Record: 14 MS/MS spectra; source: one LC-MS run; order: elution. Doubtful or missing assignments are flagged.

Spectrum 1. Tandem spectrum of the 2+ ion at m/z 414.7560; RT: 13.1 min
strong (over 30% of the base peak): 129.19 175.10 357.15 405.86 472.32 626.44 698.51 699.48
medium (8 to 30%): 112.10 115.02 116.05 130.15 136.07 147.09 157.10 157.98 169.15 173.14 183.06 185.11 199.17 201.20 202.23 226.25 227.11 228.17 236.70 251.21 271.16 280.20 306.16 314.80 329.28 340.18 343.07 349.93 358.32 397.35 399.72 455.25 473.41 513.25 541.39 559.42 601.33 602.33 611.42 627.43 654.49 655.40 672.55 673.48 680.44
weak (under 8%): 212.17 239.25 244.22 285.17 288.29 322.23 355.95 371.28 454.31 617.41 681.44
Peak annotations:
m/z 175.10: y1
m/z 288.29: y2
m/z 472.32: y4
m/z 236.70: y4^2+
m/z 314.80: y5^2+
m/z 201.20: b2
m/z 357.15: b3
m/z 541.39: b5
m/z 654.49: b6
m/z 157.10: y1-H2O
m/z 455.25: y4-NH3
m/z 611.42: y5-NH3
m/z 183.06: b2-H2O
m/z 340.18: b3-NH3
m/z 173.14: a2
m/z 329.28: a3
m/z 271.16: y2-NH3 or b5^2+
m/z 405.86: precursor-H2O^2+
m/z 473.41: y4 M+1
Likeliest peptide: ISRPSLR
Certainty: 70%
Close rivals: ISRSPIR (10%)

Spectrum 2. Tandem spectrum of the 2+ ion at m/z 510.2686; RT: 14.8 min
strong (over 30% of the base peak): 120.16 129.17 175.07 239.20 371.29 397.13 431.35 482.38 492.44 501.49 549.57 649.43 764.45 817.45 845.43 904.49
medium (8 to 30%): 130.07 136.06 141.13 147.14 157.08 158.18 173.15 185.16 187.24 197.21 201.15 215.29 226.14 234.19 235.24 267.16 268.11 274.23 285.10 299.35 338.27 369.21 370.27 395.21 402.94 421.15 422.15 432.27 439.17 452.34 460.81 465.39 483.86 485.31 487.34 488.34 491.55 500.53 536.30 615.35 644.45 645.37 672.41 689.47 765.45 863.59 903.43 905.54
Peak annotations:
m/z 147.14: y1
m/z 536.30: y4
m/z 649.43: y5
m/z 371.29: b3
m/z 644.45: b5
m/z 129.17: y1-H2O
m/z 226.14: b2-NH3
m/z 215.29: a2
m/z 501.49: precursor-H2O^2+
Likeliest peptide: NKKIC[Carbamidomethyl]NDK
Certainty: 60%

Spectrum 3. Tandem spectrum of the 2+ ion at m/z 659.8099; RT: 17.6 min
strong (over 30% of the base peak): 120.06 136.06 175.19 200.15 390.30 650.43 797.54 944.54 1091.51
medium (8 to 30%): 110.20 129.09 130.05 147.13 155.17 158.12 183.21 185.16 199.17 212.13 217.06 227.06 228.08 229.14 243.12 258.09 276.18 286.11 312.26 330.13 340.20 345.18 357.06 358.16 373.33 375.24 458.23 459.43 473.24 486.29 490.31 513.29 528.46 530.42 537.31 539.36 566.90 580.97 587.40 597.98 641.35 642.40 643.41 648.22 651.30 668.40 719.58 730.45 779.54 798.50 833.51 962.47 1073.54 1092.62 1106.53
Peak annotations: -
Likeliest peptide: unidentified

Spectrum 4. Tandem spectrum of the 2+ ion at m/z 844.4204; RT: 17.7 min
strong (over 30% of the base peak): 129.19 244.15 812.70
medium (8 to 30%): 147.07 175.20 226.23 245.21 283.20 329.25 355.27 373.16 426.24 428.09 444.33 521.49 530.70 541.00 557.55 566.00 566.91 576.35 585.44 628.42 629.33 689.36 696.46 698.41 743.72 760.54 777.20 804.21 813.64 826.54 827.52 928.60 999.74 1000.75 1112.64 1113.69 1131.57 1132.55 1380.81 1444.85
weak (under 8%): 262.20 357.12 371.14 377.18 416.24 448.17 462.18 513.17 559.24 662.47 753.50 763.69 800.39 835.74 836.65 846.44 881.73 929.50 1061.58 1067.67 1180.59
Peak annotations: -
Likeliest peptide: no confident match

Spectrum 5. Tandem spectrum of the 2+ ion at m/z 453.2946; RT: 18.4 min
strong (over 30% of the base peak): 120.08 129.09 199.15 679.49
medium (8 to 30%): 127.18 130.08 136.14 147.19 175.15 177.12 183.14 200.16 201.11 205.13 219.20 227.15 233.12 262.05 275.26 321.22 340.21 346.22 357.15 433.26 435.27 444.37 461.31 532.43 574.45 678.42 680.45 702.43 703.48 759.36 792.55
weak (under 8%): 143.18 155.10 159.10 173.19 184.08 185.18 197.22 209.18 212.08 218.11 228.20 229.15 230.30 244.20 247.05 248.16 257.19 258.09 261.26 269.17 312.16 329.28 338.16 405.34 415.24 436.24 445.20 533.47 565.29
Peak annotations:
m/z 147.19: y1
m/z 275.26: y2
m/z 433.26: y4
m/z 532.43: y5
m/z 679.49: y6
m/z 340.21: y6^2+
m/z 792.55: y7
m/z 227.15: b2
m/z 129.09: y1-H2O
m/z 415.24: y4-H2O
m/z 209.18: b2-H2O
m/z 199.15: a2
m/z 346.22: a3
m/z 444.37: precursor-H2O^2+
m/z 120.08: Imm-F
m/z 533.47: y5 M+1
m/z 680.45: y6 M+1
Likeliest peptide: ILFVGTKK
Certainty: 95%
Monoisotopic mass: 904.5746 Da
Precursor mass error: +0.1 ppm
Bond coverage: 6 of 7
Protein match: Small ribosomal subunit protein uS2 (rpsB, P57325)
Residues the ladder does not order: G5-T6

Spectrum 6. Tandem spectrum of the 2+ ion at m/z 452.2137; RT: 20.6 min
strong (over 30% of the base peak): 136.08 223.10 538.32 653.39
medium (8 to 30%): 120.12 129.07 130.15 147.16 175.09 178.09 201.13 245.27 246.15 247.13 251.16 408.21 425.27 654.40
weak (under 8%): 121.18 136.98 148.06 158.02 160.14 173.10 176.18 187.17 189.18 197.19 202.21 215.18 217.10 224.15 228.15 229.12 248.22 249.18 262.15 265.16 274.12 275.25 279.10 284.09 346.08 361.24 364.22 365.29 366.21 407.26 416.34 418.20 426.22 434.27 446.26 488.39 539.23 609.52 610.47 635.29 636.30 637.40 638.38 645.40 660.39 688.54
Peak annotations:
m/z 175.09: y1
m/z 262.15: y2
m/z 425.27: y3
m/z 538.32: y4
m/z 653.39: y5
m/z 251.16: b2
m/z 366.21: b3
m/z 245.27: y2-NH3
m/z 407.26: y3-H2O
m/z 408.21: y3-NH3
m/z 223.10: a2
m/z 136.08: Imm-Y
m/z 426.22: y3 M+1
m/z 539.23: y4 M+1
m/z 654.40: y5 M+1
Likeliest peptide: SYDIYSR
Certainty: 95%
Monoisotopic mass: 902.4134 Da
Precursor mass error: -0.6 ppm
Bond coverage: 5 of 6
Protein match: ATP-dependent Clp protease proteolytic subunit (clpP, P57547)
Residues the ladder does not order: S1-Y2

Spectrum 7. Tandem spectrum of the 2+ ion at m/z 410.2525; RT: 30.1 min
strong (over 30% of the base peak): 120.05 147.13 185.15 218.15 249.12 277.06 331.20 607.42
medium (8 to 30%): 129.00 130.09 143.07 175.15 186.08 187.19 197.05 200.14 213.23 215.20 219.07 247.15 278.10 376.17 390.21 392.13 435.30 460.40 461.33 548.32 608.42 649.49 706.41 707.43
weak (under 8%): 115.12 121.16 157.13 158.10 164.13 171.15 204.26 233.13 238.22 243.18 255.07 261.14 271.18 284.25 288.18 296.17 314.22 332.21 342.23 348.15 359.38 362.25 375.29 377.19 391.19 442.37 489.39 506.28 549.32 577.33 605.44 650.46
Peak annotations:
m/z 147.13: y1
m/z 218.15: y2
m/z 331.20: y3
m/z 460.40: y4
m/z 607.42: y5
m/z 706.41: y6
m/z 213.23: b2
m/z 489.39: b4
m/z 200.14: y2-H2O
m/z 314.22: y3-NH3
m/z 442.37: y4-H2O
m/z 342.23: b3-H2O
m/z 185.15: a2
m/z 120.05: Imm-F
m/z 608.42: y5 M+1
m/z 707.43: y6 M+1
Likeliest peptide: IVFELAK
Certainty: 95%
Monoisotopic mass: 818.4902 Da
Precursor mass error: +0.3 ppm
Bond coverage: 6 of 6
Protein match: Fructose-bisphosphate aldolase class 2 (fbaA, P57526)
Residues the ladder does not order: none

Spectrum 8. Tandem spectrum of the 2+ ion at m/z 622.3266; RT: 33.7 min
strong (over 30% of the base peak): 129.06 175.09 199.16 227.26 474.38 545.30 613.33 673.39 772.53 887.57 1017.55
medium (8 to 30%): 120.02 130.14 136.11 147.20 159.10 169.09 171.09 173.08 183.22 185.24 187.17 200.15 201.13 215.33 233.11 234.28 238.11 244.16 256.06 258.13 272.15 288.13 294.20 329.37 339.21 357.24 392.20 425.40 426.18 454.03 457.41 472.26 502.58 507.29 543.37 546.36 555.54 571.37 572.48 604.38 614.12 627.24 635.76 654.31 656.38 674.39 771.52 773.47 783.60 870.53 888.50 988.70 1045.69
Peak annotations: -
Likeliest peptide: no confident match

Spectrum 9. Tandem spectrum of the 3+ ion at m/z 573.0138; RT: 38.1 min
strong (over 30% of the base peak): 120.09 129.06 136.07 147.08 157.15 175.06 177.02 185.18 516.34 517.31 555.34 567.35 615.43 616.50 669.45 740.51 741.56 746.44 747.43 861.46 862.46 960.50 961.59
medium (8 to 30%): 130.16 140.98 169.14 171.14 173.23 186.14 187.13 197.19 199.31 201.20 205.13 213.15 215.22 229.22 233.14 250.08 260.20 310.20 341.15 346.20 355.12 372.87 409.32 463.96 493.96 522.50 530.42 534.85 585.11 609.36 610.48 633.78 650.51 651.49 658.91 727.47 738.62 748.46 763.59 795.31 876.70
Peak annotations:
m/z 147.08: y1
m/z 260.20: y2
m/z 650.51: y5
m/z 763.59: y6
m/z 876.70: y7
m/z 738.62: y12^2+
m/z 795.31: y13^2+
m/z 530.42: y13^3+
m/z 129.06: y1-H2O
m/z 136.07: Imm-Y
Likeliest peptide: KIDIDKQILLNYIK
Certainty: 65%

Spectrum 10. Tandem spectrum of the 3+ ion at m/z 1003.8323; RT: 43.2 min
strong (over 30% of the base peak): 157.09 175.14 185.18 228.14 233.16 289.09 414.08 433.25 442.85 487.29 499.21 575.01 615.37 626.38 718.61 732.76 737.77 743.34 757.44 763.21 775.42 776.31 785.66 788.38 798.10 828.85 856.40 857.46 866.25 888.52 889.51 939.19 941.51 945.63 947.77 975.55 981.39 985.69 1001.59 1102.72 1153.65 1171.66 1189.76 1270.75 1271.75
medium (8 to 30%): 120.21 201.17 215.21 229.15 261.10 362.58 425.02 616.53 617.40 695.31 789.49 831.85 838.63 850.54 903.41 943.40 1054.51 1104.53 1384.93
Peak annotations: -
Likeliest peptide: none found

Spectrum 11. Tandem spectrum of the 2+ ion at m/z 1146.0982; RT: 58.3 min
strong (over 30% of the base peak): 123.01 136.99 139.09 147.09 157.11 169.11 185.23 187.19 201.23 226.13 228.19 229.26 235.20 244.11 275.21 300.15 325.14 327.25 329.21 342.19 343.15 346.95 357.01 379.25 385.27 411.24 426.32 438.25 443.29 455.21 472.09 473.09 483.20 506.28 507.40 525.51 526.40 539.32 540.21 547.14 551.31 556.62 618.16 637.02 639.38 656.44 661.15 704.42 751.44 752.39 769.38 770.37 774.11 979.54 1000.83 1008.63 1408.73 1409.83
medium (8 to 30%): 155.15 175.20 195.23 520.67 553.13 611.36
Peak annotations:
m/z 147.09: y1
m/z 275.21: y2
m/z 438.25: y3
m/z 551.31: y4
m/z 343.15: b3
m/z 472.09: b4
m/z 656.44: b6
m/z 769.38: b7
m/z 325.14: b3-H2O
m/z 455.21: b4-NH3
m/z 751.44: b7-H2O
m/z 752.39: b7-NH3
m/z 201.23: a2
m/z 473.09: b4 M+1
m/z 770.37: b7 M+1
Likeliest peptide: DLNEIALILDSNSNDLLYQK
Certainty: 90%
Monoisotopic mass: 2290.1693 Da
Precursor mass error: +5.5 ppm
Bond coverage: 8 of 19
Protein match: Glutamate--cysteine ligase (gshA, P57485)
Residues the ladder does not order: D1-N3, I5-A6, I8-L16

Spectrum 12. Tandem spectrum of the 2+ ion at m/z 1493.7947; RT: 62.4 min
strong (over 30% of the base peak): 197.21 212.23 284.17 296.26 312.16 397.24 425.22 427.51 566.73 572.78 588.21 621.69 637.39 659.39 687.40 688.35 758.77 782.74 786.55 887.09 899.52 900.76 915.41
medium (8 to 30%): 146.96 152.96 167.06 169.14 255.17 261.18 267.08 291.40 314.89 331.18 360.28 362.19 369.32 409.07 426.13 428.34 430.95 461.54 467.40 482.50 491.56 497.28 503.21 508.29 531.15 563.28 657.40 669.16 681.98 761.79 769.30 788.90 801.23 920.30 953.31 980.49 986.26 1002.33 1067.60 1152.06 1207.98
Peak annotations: -
Likeliest peptide: no reliable match

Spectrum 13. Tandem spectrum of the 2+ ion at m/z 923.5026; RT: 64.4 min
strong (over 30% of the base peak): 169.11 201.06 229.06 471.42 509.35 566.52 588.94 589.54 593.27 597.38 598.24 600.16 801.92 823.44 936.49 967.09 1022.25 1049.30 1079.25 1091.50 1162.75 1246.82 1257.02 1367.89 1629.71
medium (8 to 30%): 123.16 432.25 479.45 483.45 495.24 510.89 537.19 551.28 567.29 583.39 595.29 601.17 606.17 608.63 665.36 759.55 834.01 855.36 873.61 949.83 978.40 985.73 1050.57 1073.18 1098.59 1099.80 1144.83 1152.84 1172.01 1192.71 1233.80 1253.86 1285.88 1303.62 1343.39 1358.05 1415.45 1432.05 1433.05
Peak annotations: -
Likeliest peptide: unidentified

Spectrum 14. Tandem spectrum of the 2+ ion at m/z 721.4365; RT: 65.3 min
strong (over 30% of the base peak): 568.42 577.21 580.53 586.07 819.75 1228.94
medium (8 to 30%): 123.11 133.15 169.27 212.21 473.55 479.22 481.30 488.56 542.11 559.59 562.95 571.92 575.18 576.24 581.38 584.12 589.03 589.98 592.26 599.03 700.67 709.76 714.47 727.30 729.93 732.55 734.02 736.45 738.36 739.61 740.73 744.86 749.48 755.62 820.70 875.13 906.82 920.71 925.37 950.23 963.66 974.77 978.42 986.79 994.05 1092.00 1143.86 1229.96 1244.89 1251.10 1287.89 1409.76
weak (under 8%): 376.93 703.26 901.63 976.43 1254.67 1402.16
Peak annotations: -
Likeliest peptide: not identified

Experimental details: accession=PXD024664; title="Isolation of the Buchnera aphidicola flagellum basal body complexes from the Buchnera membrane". The sample originates from Buchnera aphidicola str. APS (Acyrthosiphon pisum). Buchnera cells isolated from pea aphids, lysed (lysozyme, EDTA, Triton, DNase), pH 10, 5000g spins, 30,000g pellet in TET buffer; SDS-PAGE bands excised; C18 nanoLC-MS/MS on Orbitrap Fusion, HCD; SEQUEST/Proteome Discoverer. Experimental condition: strain: APS (symbiont of Acyrthosiphon pisum); material: Buchnera cells isolated from pea aphids; host: Acyrthosiphon pisum line LSR1, 4th instar. Enzymatic digestion was performed using trypsin. The spectra were recorded on Orbitrap Fusion. Fragment tolerance: 0.5 m/z.